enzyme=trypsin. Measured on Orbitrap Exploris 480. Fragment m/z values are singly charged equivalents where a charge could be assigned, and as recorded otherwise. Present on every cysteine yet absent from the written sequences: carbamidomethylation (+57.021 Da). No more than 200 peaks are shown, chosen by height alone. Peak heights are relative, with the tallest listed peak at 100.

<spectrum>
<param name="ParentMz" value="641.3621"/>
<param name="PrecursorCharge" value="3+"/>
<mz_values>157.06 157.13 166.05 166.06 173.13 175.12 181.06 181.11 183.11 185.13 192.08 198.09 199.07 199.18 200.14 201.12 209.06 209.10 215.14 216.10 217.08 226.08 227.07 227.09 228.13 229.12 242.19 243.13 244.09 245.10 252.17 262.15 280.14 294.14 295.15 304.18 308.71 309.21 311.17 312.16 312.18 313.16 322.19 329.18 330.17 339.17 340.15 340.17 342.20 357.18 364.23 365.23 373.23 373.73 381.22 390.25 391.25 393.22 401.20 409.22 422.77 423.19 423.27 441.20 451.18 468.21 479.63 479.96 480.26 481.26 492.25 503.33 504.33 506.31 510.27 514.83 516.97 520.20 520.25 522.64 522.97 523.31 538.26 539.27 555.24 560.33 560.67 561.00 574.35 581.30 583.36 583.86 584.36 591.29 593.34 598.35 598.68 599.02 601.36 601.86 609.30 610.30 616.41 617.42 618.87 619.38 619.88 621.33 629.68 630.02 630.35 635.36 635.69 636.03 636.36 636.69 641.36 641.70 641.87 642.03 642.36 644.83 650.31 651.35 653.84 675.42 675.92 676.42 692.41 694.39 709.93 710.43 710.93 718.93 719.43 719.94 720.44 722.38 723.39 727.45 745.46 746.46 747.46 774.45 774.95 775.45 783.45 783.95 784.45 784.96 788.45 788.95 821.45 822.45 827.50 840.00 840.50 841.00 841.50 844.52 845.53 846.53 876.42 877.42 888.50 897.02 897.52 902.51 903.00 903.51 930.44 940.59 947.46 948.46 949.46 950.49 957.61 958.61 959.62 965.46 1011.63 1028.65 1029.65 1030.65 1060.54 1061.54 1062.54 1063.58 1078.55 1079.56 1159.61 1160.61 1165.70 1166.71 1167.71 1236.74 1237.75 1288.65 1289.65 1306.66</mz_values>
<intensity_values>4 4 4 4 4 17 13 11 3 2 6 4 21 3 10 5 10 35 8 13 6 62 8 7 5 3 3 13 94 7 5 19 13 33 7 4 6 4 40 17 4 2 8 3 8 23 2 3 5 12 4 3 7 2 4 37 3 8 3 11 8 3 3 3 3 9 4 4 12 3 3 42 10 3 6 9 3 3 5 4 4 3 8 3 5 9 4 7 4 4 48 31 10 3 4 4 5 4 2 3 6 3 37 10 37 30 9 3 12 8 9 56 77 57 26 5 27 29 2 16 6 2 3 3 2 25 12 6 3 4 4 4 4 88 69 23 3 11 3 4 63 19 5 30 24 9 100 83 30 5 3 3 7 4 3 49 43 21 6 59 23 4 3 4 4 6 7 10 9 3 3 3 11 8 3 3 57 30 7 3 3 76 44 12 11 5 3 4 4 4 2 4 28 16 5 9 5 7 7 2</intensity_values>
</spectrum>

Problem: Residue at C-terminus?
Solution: It is arginine (R).

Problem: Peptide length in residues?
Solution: The peptide has 17 residues.

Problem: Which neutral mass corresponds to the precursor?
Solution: Computed: 1921.064 Da. Method: (m/z − 1.00728) × 3.

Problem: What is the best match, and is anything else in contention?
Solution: ENIESLAHALVEIIKSR
Chance of being right: 99%
Other possibilities: none

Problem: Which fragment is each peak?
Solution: y(14)(2+) (783.45), b(2) (244.09), y(13)(2+) (718.93), y(14)(2+) 13C (783.95), parent-NH3(3+) (635.69), y(9) (1028.65), y(13)(2+) 13C (719.43), y(6) (745.46), b(2)-H2O (226.08), y(7) (844.52), parent-NH3(3+) 13C (636.03), y(8) (957.61), parent-H2O(3+) (635.36), y(15)(2+) (840.00), y(10)(2+) (583.36), y(9) 13C (1029.65), y(15)(2+) 13C (840.50), y(4) (503.33), y(5) (616.41), y(11)(2+) (618.87), y(3) (390.25), int(AH) (209.10), y(10)(2+) 13C (583.86), y(11)(2+) 13C (619.38), y(14)(2+) 13C2 (784.45), y(14)-H2O(2+) (774.45), y(8) 13C (958.61), parent(3+) 13C (641.70), y(10) (1165.70), parent(3+) (641.36), parent-NH3(3+) 13C2 (636.36), y(12)(2+) (675.42), y(14)-H2O(2+) 13C (774.95), y(13)(2+) 13C2 (719.94), b(3)-H2O (339.17), y(7) 13C (845.53), int(ES-H2O) (199.07), y(15)(2+) 13C2 (841.00), y(2) (262.15), y(6) 13C (746.46), y(1) (175.12), int(IES-H2O) (312.16), y(10) 13C (1166.71), parent(3+) 13C2 (642.03), int(IE) (243.13), int(AHA) (280.14), a(2) (216.10), y(12)(2+) 13C (675.92), y(9) 13C2 (1030.65), b(3) (357.18), int(SLAH) (409.22), b(9)-H2O (947.46), b(10)-H2O (1060.54), int(AH-CO) (181.11), int(NI-CO) (200.14), y(10)(2+) 13C2 (584.36), y(4) 13C (504.33), y(5) 13C (617.42), y(9)(2+) (514.83), y(15)(3+) (560.33), y(14)-H2O(2+) 13C2 (775.45), y(11) (1236.74), b(4)-H2O (468.21), y(11)(2+) 13C2 (619.88), int(LAHA) (393.22), b(2)-NH3 (227.07), int(LAH) (322.19), int(IES) (330.17), y(7)(2+) (422.77), b(9)-H2O 13C (948.46), int(IE-CO) (215.14), y(6)(2+) (373.23), b(2) 13C (245.10), b(12)-H2O (1288.65), b(12)-H2O 13C (1289.65), y(16)(2+) 13C (897.52), y(8) 13C2 (959.62), b(2)-H2O 13C (227.09), y(15)(3+) 13C2 (561.00), y(12)(2+) 13C2 (676.42), y(5)(2+) (308.71), parent(3+) 13C3 (642.36), y(16)(2+) (897.02), y(15)(2+) 13C3 (841.50), int(ES) (217.08), y(4)(2+) (252.17), parent-NH3(3+) 13C3 (636.69), y(11) 13C (1237.75), y(10) 13C2 (1167.71), b(5)-H2O (555.24), y(14)(2+) 13C3 (784.96), int(SL) (201.12), int(NI) (228.13), y(6) 13C2 (747.46), int(LVE) (342.20), b(10)-H2O 13C (1061.54), y(16)(3+) 13C (598.68), y(16)(3+) 13C2 (599.02), y(15)(3+) 13C (560.67), y(5)(2+) 13C (309.21), y(14)(3+) 13C (522.97), b(10) (1078.55), int(SL-CO) (173.13), y(16)(3+) (598.35), y(7) 13C2 (846.53), y(6)-H2O (727.45), y(10)-H2O(2+) (574.35), y(13)-H2O(2+) 13C2 (710.93), y(14)(3+) (522.64), int(LA-CO) (157.13), y(13)-H2O(2+) (709.93), y(13)-H2O(2+) 13C (710.43), y(6)-H2O(2+) (364.23), y(16)-NH3(2+) (888.50), b(10) 13C (1079.56), y(3) 13C (391.25), b(9) (965.46), y(13)(2+) 13C3 (720.44), b(3)-H2O 13C (340.17), b(8)-H2O (876.42), int(VE) (229.12), int(IK) (242.19), b(9)-H2O 13C2 (949.46), y(7)(2+) 13C (423.27), y(7)-NH3 (827.50), y(9)-NH3 (1011.63), int(SL-H2O) (183.11), a(3) (329.18), b(10)-H2O 13C2 (1062.54), int(ESLA) (401.20), y(14)(3+) 13C2 (523.31), y(6)(2+) 13C (373.73), b(11)-H2O (1159.61), int(IES-H2O) 13C (313.16), int(LA) (185.13), b(12)-H2O(2+) (644.83), b(12)(2+) (653.84), b(3)-NH3 (340.15), b(12) (1306.66)